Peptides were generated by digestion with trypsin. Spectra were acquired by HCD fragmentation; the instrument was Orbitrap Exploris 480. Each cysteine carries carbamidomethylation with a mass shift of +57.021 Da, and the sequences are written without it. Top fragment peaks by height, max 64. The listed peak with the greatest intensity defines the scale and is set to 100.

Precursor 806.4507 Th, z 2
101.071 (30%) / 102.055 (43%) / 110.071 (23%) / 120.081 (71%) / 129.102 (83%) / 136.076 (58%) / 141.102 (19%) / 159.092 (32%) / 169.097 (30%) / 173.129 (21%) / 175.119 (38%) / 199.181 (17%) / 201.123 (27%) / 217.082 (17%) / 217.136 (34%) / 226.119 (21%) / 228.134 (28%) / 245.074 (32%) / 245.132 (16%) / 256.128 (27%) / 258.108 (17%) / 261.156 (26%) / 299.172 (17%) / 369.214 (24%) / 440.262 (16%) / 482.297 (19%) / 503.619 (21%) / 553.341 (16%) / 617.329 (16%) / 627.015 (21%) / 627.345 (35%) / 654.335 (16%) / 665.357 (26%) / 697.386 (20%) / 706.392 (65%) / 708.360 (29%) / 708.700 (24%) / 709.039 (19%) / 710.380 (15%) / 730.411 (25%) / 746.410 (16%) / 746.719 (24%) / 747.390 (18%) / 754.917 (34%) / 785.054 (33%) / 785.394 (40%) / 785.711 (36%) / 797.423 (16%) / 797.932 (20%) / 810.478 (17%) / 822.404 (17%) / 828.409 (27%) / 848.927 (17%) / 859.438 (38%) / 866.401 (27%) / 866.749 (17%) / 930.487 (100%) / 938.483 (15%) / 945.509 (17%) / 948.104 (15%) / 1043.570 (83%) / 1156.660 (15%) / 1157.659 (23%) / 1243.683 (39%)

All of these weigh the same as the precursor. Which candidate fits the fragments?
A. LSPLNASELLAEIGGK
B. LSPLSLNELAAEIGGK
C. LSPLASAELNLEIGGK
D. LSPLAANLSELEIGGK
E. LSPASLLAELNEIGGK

E: LSPASLLAELNEIGGK. How many b and y ions does each candidate match? 3 for A, 3 for B, 6 for C, 6 for D and 11 for E.

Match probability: 99%
Assigned peaks: 102.055 is immonium E, 129.102 is y1-H2O+, 173.129 is a2+, 201.123 is b2+, 228.134 is int. IGG, 256.128 is int. SPA, 261.156 is y3+, 369.214 is b4+, 482.297 is int. PASLL, 617.329 is y6+, 697.386 is y14-H2O++, 706.392 is y14++, 730.411 is y7+, 797.932 is precursor-NH3++, 859.438 is y8+, 930.487 is y9+, 1043.570 is y10+, 1156.660 is y11+, 1243.683 is y12+